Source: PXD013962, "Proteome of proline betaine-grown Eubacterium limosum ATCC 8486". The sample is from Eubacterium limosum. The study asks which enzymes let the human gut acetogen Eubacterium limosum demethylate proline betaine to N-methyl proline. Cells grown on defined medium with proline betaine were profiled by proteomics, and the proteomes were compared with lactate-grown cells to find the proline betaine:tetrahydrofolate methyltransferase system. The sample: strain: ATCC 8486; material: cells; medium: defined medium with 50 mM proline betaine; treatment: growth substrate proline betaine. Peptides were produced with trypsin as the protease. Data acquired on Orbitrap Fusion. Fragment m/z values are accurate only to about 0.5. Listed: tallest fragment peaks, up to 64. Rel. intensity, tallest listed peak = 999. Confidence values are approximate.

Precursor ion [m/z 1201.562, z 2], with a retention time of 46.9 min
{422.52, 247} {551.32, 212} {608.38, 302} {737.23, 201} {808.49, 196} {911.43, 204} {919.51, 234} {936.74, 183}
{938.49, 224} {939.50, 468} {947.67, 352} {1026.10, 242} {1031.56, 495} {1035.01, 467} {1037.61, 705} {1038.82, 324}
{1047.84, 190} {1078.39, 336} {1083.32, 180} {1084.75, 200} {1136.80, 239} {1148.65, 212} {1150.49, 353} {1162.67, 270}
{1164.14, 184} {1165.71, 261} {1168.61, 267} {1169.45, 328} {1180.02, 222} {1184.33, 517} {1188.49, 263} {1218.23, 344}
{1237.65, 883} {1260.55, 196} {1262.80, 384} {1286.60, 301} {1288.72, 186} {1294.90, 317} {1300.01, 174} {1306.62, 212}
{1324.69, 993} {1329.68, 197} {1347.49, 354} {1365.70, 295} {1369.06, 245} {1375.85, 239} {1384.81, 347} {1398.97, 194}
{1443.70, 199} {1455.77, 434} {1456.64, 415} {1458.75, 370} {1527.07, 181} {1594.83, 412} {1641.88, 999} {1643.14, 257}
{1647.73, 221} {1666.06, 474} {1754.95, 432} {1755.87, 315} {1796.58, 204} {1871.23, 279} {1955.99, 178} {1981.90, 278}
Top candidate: SFVAGADIGEMSSLTQAEGEAFGK
Reliability: confident
Mods: none | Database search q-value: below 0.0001
Fragment annotation:
- y4, 422.52
- y5, 551.32
- y6, 608.38
- y8, 808.49
- a10 or y9-NH3, 919.51
- b10, 947.67
- y21-H2O^2, 1026.10
- y21^2, 1035.01
- y10, 1037.61
- y22^2, 1084.75
- y11, 1150.49
- b12, 1165.71
- y12, 1237.65
- y13-H2O, 1306.62
- y13, 1324.69
- b14, 1365.70
- y14, 1455.77
- y14 13C, 1456.64
- b16, 1594.83
- y16, 1641.88
- y17, 1754.95
- y17 13C, 1755.87